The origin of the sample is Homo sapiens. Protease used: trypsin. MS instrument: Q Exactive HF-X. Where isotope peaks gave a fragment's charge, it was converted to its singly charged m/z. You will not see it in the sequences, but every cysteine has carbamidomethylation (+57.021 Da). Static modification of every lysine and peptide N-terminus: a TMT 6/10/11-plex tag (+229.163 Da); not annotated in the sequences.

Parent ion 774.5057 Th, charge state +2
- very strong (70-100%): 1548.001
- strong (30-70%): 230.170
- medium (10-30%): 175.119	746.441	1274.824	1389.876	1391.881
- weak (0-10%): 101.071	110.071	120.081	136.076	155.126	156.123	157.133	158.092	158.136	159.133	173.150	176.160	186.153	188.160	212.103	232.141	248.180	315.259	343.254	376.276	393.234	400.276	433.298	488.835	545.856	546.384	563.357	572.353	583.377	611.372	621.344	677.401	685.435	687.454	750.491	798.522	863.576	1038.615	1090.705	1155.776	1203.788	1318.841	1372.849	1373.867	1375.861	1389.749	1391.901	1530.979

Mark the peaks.
- y1 +R, 175.119
- y6, 572.353
- y7 +L, 685.435
- y8 +L, 798.522
- y9 +K, 1155.776
- b1 +Y, 393.234
- b2 +K, 750.491
- b3 +L, 863.576
- b6 +LGG, 1090.705
- b6^2+, 545.856
- b7 +L, 1203.788
- b8 +A, 1274.824
- b9^2+ +V, 687.454
- y1-NH3, 158.092
- precursor, 1548.001
- imm Y, 136.076
- whole tag, 230.170

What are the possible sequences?
YKLLGGLAVR
Posterior probability: 99%

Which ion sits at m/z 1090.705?
It is b6 at m/z 1090.705: the first 6 residues (YKLLGG), charge 1+.

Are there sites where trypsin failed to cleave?
1 skipped, after K2.

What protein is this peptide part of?
Small ribosomal subunit protein uS3 (RPS3, P23396), residues 107 to 116.